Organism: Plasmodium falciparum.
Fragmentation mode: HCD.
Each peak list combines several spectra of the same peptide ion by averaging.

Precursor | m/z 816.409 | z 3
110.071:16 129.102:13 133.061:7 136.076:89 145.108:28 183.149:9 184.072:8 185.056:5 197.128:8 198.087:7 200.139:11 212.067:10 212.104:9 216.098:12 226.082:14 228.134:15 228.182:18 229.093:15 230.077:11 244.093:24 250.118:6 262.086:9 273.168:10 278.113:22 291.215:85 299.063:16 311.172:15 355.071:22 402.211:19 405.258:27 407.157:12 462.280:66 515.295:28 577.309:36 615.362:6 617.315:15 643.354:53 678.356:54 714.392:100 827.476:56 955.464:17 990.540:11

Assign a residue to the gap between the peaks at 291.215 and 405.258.
Difference 114.043, in line with asparagine (N) (residue mass 114.043).

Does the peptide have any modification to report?
Yes. On the peptide: an iTRAQ 4-plex tag on the N-terminus, oxidation on M11 and an iTRAQ 4-plex tag on K18.

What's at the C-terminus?
Lysine (K).

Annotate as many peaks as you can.
imm. Y at 136.076; cleaved tag at 145.108; int. TN-H2O at 198.087; int. TN at 216.098; int. NE-H2O at 226.082; int. NE at 244.093; int. YN-CO at 250.118; int. M(ox)N at 262.086; b1 at 273.168; int. YN at 278.113; y1 at 291.215; b2 at 402.211; y2 at 405.258; int. YNE at 407.157; y3 at 462.280; b3 at 515.295; a4 at 615.362; b4 at 643.354; b5 at 714.392; b6 at 827.476; b7 at 990.540

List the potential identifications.
(itraq4)-QELQAIYNELM(ox)NYTNGNK(itraq4)
Confidence in the match: 99%

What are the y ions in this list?
y1, y2 and y3.

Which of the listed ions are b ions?
b1, b2, b3, b4, b5, b6 and b7.